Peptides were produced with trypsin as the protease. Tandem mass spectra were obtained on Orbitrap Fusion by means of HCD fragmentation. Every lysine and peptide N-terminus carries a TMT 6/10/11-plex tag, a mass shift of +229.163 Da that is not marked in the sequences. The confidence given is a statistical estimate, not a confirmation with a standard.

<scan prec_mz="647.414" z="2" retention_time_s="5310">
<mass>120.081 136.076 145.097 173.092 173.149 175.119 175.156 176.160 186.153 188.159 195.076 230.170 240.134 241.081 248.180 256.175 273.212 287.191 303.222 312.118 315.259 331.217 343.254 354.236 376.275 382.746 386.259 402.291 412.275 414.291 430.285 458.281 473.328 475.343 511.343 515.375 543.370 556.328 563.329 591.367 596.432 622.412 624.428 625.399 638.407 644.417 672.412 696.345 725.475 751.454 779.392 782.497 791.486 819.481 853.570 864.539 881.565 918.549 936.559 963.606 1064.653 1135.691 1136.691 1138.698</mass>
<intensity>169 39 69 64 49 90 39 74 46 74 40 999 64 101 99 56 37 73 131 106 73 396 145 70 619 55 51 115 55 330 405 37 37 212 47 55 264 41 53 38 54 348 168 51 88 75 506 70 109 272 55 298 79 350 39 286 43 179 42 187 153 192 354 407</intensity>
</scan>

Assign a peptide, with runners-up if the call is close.
SIIEFVK
Probability: 95%

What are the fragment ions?
y1 376.275, y2 475.343, y3 622.412, y4 751.454, y5 864.539, b2 430.285, b3 543.370, b4 672.412, b5 819.481, b6 918.549, b2-H2O 412.275, a2 402.291, a3 515.375, a4 644.417, a5 791.486, prec-H2O++ 638.407, F immonium 120.081, cleaved tag 230.170

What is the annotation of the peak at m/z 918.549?
mz=918.549; ion=b6; description=the first 6 residues (SIIEFV), charge 1+